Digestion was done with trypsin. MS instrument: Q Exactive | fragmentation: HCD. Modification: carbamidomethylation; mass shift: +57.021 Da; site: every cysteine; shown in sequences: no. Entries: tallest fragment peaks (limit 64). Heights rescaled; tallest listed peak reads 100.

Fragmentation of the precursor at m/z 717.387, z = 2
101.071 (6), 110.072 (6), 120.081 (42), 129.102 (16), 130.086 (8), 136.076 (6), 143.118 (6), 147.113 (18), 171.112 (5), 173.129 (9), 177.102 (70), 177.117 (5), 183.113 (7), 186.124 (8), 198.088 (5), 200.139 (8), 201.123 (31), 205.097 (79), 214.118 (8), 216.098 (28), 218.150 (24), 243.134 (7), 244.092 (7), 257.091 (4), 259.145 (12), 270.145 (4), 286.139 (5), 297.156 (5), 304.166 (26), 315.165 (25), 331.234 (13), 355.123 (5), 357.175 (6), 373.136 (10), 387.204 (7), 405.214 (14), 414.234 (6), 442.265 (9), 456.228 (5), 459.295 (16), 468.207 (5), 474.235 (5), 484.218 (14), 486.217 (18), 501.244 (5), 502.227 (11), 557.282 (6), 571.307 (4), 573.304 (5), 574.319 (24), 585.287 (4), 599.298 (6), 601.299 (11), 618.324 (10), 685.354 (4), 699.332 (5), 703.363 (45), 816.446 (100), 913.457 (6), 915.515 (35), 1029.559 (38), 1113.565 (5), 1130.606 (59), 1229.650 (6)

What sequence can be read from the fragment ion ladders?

Precursor at m/z 717.387 and 2+, hence neutral mass 1432.759 Da.

y ions read from the C-terminal end; the starting point is water plus a proton (19.018):
y1 147.113: +128.095 = K
y2 218.150: +71.037 = A
y3 331.234: +113.084 = L/I
y4 459.295: +128.061 = Q
y5 574.319: +115.024 = D
y6 703.363: +129.044 = E
y7 816.446: +113.083 = L/I
y8 915.515: +99.069 = V
y9 1029.559: +114.044 = N
y10 1130.606: +101.047 = T
Between the last y ion and the whole peptide (MH+): 303.16 = a gap, perhaps F + R

b ions in order from the N-terminus, measured from a proton (1.007):
b2 205.097: +204.090 = a gap, perhaps F + G
b3 304.166: +99.069 = V
b4 405.214: +101.048 = T
b6 618.324: +213.110 = a gap, perhaps G + R, or N + V

From these steps alone: {204.090}VTNVLEDQLAK. L stands for leucine or isoleucine, which have the same mass.

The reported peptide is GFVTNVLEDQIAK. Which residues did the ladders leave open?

204.090 Da is GF, whose residues add up to 204.090.
Total: 1432.756 Da calculated, 1432.759 Da from the precursor.

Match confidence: 99%
Identified fragments:
- immonium Q, 101.071
- immonium F, 120.081
- y1-H2O, 129.102
- y1-NH3, 130.086
- y1, 147.113
- a2, 177.102
- NV-CO internal, 186.124
- TN-H2O internal, 198.088
- y2-H2O, 200.139
- y2-NH3, 201.123
- b2, 205.097
- NV internal, 214.118
- TN internal, 216.098
- y2, 218.150
- LE internal, 243.134
- DQ internal, 244.092
- VTN-H2O internal, 297.156
- b3, 304.166
- VTN internal, 315.165
- y3, 331.234
- EDQ-H2O internal, 355.123
- DQI internal, 357.175
- EDQ internal, 373.136
- b4-H2O, 387.204
- b4, 405.214
- VTNV internal, 414.234
- y4-NH3, 442.265
- y4, 459.295
- LEDQ internal, 486.217
- b5-H2O, 501.244
- b5-NH3, 502.227
- y5, 574.319
- b6-NH3, 601.299
- b6, 618.324
- y6-H2O, 685.354
- y6, 703.363
- y7, 816.446
- y8, 915.515
- y9, 1029.559
- y10, 1130.606